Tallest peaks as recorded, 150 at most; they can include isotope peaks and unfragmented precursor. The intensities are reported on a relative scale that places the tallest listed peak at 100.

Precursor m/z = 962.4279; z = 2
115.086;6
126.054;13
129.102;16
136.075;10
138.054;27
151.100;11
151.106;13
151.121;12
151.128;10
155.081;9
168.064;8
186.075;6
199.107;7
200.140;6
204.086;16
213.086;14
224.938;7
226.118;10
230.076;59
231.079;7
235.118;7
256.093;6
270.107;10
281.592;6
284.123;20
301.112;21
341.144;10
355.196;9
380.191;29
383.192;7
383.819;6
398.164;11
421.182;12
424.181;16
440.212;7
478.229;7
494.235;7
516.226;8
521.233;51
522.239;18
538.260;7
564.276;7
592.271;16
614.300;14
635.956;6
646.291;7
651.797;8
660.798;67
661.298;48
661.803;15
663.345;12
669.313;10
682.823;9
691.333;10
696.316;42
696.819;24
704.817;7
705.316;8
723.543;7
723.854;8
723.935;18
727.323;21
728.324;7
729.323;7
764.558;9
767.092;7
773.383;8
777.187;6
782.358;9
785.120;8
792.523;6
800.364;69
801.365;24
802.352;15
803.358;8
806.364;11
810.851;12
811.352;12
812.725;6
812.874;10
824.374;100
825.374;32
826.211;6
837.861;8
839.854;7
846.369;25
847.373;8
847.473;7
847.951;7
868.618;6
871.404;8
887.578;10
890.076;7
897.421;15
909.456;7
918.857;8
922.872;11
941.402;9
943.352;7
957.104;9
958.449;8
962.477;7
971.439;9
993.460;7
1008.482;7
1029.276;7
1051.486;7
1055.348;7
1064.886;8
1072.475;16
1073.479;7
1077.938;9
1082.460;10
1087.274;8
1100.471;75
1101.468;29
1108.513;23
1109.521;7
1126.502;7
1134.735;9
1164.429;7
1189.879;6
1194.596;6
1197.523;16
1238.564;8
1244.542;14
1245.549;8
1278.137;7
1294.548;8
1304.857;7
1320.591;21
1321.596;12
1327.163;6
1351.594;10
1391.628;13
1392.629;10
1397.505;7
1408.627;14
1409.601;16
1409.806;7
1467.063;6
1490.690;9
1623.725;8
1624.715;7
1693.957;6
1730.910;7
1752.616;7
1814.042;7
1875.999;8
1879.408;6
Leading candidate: DGGAPGPQPHGEPPGGPDAVD (confidence 99%)
Monoisotopic mass: 1922.8395 Da; Error: +0.9 ppm; Explained intensity: 39%; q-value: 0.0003; Species: Homo sapiens; Precursor neutral mass: 1922.841 Da; Order not shown by the fragments: D1-G3, G6-Q8, P9-E12, P14-G15, P17-D18, V20-D21
Explained peaks:
226.118,internal GAP
230.076,b3
231.079,b3 M+1
270.107,internal GPD
284.123,internal GEP
301.112,b4
341.144,internal GPDA
380.191,internal PGPQ
383.192,internal PDAV
398.164,b5
421.182,internal PHGE
424.181,internal PGGPD
516.226,y5
521.233,internal PPGGPD
522.239,internal PPGGPD M+1
614.300,internal PGPQPH
646.291,internal PQPHGE
704.817,b16^2
705.316,b16^2 M+1
727.323,y8
728.324,y8 M+1
806.364,y9-H2O
810.851,b18^2
811.352,b18^2 M+1
824.374,y9
825.374,y9 M+1
837.861,b19-NH3^2
846.369,b19^2
1072.475,a12
1073.479,a12 M+1
1082.460,b12-H2O
1100.471,b12
1101.468,b12 M+1
1197.523,b13
1244.542,y13
1245.549,y13 M+1
1351.594,b15
1408.627,b16
1623.725,y17
1624.715,y17 M+1

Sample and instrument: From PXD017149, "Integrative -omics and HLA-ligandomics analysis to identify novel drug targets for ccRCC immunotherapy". The sample was taken from Homo sapiens. The sample: material: tumor tissue; clinical group: clear cell renal cell carcinoma; extract: HLA class II peptides (Tü39 and L243 immunoprecipitation). Enzyme field: none; sample not digested. Instrument: LTQ Orbitrap; fragmentation: HCD.